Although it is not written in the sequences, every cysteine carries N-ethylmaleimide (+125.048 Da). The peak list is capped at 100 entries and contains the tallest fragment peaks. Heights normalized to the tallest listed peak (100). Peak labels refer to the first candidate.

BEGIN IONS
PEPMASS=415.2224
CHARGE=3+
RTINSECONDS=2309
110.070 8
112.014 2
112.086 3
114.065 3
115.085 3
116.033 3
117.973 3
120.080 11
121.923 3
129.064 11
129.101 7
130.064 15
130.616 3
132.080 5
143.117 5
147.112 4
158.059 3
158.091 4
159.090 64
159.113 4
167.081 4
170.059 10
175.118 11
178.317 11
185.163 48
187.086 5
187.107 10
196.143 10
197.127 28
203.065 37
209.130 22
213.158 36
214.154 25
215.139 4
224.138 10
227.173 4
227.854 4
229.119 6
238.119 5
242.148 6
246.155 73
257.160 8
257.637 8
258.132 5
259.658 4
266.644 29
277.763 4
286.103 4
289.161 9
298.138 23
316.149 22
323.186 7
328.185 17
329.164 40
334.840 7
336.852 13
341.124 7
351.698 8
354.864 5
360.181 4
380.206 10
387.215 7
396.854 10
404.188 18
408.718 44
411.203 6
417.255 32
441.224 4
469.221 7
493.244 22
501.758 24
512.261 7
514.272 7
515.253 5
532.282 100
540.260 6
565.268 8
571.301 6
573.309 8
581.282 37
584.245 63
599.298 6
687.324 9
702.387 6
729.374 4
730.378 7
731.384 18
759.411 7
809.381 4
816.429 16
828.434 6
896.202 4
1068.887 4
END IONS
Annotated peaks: 532.282 [y5]; 159.090 [imm. W]; 408.718 [y9²⁺]; 581.282 [b6-H2O]; 417.255 [y4]; 266.644 [y5²⁺]; 214.154 [a2]; 501.758 [y10²⁺]; 209.130 [y4²⁺]; 493.244 [y10-NH3²⁺]; 816.429 [y9]; 380.206 [y8²⁺]; 224.138 [b2-H2O]; 351.698 [y7²⁺]; 257.637 [y5-H2O²⁺]; 129.101 [y1-H2O]; 334.840 [y10³⁺]; 514.272 [y5-H2O]; 759.411 [y8]; 323.186 [y6²⁺]; 702.387 [y7]; 411.203 [b3-NH3]; 599.298 [b6]; 229.119 [internal-LD]; 242.148 [b2]; 258.132 [y5-NH3²⁺]; 515.253 [y5-NH3]; 809.381 [b8-H2O]; 147.112 [y1]; 112.086 [imm. R-NH3]
Best match: QIWGGGLDGGRK (0.99)
Monoisotopic mass: 1242.6469 Da
Precursor mass error: -1.2 ppm
Explained intensity: 42%
Backbone bonds with an ion: 8 of 11
Order not shown by the fragments: Q1-I2, G9-R11

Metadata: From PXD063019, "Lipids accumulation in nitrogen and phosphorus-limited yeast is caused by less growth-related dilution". Species listed for the study: Yarrowia lipolytica and Rhodotorula toruloides. Sample conditions: strain: IFO0880; material: cells; method: label-free data-dependent acquisition, Orbitrap Fusion Lumos. Enzyme used for proteolysis: trypsin. How were the ions fragmented? By HCD.